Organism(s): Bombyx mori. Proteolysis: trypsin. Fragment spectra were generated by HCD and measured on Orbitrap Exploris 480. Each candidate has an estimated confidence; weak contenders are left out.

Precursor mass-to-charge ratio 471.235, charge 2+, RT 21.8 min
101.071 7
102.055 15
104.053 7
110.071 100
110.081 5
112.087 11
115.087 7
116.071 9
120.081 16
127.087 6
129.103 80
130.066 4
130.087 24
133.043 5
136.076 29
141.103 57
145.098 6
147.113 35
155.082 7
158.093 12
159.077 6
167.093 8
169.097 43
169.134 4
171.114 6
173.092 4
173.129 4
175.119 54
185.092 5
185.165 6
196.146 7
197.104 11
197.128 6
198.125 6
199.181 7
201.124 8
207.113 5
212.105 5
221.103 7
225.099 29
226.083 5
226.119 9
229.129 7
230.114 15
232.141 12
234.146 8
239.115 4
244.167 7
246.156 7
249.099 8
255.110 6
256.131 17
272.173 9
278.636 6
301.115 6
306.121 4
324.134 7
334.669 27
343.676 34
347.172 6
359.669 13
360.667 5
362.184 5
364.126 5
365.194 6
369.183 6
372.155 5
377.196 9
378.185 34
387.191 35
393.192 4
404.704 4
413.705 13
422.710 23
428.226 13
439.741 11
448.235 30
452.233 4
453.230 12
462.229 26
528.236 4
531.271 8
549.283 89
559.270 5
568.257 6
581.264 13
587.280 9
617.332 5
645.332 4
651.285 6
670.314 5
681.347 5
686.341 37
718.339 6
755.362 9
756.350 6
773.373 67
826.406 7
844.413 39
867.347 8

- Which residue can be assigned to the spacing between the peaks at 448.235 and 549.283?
  Gap 101.048: threonine (T), residue mass 101.048.

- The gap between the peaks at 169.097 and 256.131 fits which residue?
  The observed gap, 87.034, agrees with the residue mass of serine (S), 87.032.

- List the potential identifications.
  {"PASHTAMAR": "high"}

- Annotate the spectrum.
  {"175.119": "y1", "246.156": "y2", "377.196": "y3", "448.235": "y4", "549.283": "y5", "686.341": "y6", "343.676": "y6(2+)", "773.373": "y7", "387.191": "y7(2+)", "844.413": "y8", "422.710": "y8(2+)", "169.097": "b2", "256.131": "b3", "393.192": "b4", "158.093": "y1-NH3", "229.129": "y2-NH3", "531.271": "y5-H2O", "334.669": "y6-H2O(2+)", "755.362": "y7-H2O", "756.350": "y7-NH3", "378.185": "y7-H2O(2+)", "826.406": "y8-H2O", "413.705": "y8-H2O(2+)", "141.103": "a2", "365.194": "a4", "462.229": "precursor-H2O(2+)", "145.098": "internal-TA-CO", "155.082": "internal-TA-H2O", "159.077": "internal-AS", "173.092": "internal-TA", "197.104": "internal-SH-CO", "221.103": "internal-HT-H2O", "225.099": "internal-SH", "239.115": "internal-HT", "104.053": "imm. M", "110.071": "imm. H", "112.087": "imm. R-NH3"}

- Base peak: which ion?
  m/z 110.071: imm. H, the immonium ion of histidine.

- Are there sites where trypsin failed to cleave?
  No missed cleavages.